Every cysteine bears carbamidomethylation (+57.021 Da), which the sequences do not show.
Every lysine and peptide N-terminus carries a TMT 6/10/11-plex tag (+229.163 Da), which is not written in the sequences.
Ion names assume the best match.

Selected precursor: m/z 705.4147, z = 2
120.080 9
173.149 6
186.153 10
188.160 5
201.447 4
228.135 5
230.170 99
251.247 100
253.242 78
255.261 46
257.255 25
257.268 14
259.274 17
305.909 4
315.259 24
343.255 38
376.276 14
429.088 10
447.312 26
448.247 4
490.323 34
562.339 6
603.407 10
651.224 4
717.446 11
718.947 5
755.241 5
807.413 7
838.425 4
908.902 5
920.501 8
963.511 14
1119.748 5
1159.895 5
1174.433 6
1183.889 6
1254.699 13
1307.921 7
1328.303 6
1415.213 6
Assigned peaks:
y(1) +K	376.276
y(2) +A	447.312
y(3) +D	562.339
y(5) +NM	807.413
y(6) +L	920.501
b(1) +L	343.255
b(2) +F	490.323
b(3) +L	603.407
b(4) +N	717.446
b(6) +MD	963.511
a(1)	315.259
imm. F	120.080
cleaved tag	230.170
Peptide call: LFLNMDAK
Posterior probability: 99%
Chemical formula: C59[13C]8H110N12[15N]2O16S
Theoretical neutral mass: 1408.8154 Da
Mass error: -0.4 ppm
Intensity explained: 42%
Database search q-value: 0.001
Protein match: Apolipoprotein Bb, tandem duplicate 2 (A0A3Q2C8H7)
Residues: 1222-1229
Observed mass: 1408.815 Da
Residues whose order the peaks leave open: none

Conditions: In terms of species, the sample is from Cyprinodon variegatus. Liver proteins extracted in urea/thiourea/CHAPS by sonication, acetone precipitated, trypsin digested, TMT10-plex labelled, pooled, high-pH reversed-phase fractionated into 8 fractions; nanoLC (EASY-nLC) ESI-MS/MS on LTQ Orbitrap Elite. Sample conditions: run type: fraction series; material: liver; sex: male; TMT mix: 5 ethinyl estradiol 100 ng/L pools and 5 solvent control (DMSO) pools; time: 7 days exposure. The protease here was trypsin. Instrument for these spectra: LTQ Orbitrap Elite.